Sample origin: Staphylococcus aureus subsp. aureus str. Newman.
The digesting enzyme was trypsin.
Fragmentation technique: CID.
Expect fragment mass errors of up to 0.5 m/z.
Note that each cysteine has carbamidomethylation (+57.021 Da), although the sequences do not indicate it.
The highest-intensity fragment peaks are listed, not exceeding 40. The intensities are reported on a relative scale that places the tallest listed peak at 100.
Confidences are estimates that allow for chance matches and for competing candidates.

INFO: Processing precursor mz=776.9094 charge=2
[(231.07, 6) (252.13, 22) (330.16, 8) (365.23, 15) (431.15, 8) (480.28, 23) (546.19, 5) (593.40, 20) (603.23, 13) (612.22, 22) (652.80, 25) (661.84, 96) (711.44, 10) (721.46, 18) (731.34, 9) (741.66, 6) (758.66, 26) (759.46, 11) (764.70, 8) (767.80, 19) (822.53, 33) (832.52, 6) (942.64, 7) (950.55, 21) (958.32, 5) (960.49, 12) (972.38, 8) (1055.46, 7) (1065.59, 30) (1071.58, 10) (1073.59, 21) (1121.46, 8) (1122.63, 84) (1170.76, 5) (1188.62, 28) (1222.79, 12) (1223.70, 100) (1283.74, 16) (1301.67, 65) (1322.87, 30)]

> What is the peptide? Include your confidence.
MVVTGDQTQIDLPK[+8.0142], very strong

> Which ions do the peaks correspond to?
ion	m/z
y2	252.13
y3	365.23
y4	480.28
y5	593.40
y6	721.46
y7	822.53
y8	950.55
y9	1065.59
y10	1122.63
y11	1223.70
y11++	612.22
y12	1322.87
y12++	661.84
y13++	711.44
b2	231.07
b3	330.16
b4	431.15
b6	603.23
b7	731.34
b8	832.52
b9	960.49
b10	1073.59
b11	1188.62
b12	1301.67
b9-H2O	942.64
b10-H2O	1055.46
b11-H2O	1170.76
b12-H2O	1283.74
parent-H2O++	767.80

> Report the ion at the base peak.
Assignment for m/z 1223.70: y11, i.e. the last 11 residues (TGDQTQIDLPK), charge 1+.

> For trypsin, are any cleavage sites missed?
No site was missed.